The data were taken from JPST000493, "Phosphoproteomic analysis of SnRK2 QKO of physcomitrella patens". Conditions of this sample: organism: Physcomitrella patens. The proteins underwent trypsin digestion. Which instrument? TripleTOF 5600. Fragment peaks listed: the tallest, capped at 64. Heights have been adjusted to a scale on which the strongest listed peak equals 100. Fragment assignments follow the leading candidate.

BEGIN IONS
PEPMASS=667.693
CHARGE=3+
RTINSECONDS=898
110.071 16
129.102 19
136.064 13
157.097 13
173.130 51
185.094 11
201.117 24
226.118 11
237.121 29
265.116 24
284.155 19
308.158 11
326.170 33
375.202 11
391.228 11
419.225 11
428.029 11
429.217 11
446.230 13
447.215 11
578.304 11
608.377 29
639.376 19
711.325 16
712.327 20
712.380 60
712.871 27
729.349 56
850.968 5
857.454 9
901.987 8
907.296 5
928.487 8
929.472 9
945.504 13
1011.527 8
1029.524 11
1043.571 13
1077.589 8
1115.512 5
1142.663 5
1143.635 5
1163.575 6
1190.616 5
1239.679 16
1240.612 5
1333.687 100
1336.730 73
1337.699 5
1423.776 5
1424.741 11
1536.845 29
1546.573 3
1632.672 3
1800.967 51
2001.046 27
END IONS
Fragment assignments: 375.202 = y3 +NNK | 446.230 = y4 +A | 729.349 = y7 +PGE | 857.454 = y8 +K | 928.487 = y9 +A | 1029.524 = y10 +T | 1239.679 = y12 +PL | 1336.730 = y13 +P | 1423.776 = y14 +S | 712.380 = y14^2+ | 1536.845 = y15 +L | 1800.967 = y17 +TY | 129.102 = y1-H2O | 429.217 = y4-NH3 | 712.327 = y7-NH3 | 1011.527 = y10-H2O | 284.155 = b3-H2O | 447.215 = b4-H2O | 173.130 = a2 | 157.097 = internal-SP-CO | 185.094 = internal-SP | 608.377 = internal-PPLTAK
Leading candidate: TVTYLSPPLTAKPGEANNK - 0.99
Monoisotopic mass: 2000.0579 Da
Backbone bonds with an ion: 11 of 18
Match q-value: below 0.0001
Order not shown by the fragments: T1-V2, T3-Y4, P8-L9, P13-E15, N17-K19